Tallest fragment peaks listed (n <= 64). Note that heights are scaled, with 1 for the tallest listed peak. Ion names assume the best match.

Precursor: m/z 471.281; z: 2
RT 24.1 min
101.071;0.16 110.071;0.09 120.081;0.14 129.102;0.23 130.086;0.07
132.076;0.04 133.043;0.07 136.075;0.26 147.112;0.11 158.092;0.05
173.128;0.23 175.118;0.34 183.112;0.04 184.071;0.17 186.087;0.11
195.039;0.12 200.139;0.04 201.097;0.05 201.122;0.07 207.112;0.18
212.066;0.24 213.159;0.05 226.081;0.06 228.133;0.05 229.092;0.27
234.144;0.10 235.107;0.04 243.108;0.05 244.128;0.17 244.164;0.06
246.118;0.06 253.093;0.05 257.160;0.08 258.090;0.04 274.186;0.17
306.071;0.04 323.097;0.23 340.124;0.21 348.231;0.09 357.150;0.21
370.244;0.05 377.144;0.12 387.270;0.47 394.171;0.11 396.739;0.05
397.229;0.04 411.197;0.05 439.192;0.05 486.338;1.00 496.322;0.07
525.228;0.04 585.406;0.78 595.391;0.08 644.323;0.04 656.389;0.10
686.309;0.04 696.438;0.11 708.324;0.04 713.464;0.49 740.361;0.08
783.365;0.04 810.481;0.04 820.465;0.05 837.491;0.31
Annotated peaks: {"175.12": "y(1)", "274.19": "y(2)", "387.27": "y(3)", "486.34": "y(4)", "585.41": "y(5)", "713.46": "y(6)", "229.09": "b(2)", "357.15": "b(3)", "158.09": "y(1)-NH3", "257.16": "y(2)-NH3", "370.24": "y(3)-NH3", "696.44": "y(6)-NH3", "810.48": "y(7)-NH3", "212.07": "b(2)-NH3", "340.12": "b(3)-NH3", "439.19": "b(4)-NH3", "201.10": "a(2)", "200.14": "int. QV-CO", "213.16": "int. VL", "228.13": "int. QV", "243.11": "int. NQ", "101.07": "immonium Q"}
Proposed peptide: NNQVVLVR [almost certain, 99%]
Theoretical neutral mass: 940.5454 Da; Matched intensity: 55%; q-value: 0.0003; Protein: Bifunctional glutamate/proline--tRNA ligase (LOC116297965, A0A6P8IBH0); Precursor neutral mass: 940.547 Da; Order not fixed by the main ion series: none

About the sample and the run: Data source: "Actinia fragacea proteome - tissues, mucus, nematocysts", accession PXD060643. Sample organism: Actinia fragacea. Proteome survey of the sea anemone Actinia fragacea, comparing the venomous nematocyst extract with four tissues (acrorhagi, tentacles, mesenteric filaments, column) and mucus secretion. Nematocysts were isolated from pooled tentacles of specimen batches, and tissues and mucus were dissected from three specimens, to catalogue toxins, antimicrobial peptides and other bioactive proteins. The sample: material: nematocysts; extract: SDT buffer protein extract, trypsin digest. Digestion enzyme: trypsin. Spectrometer: Q Exactive HF.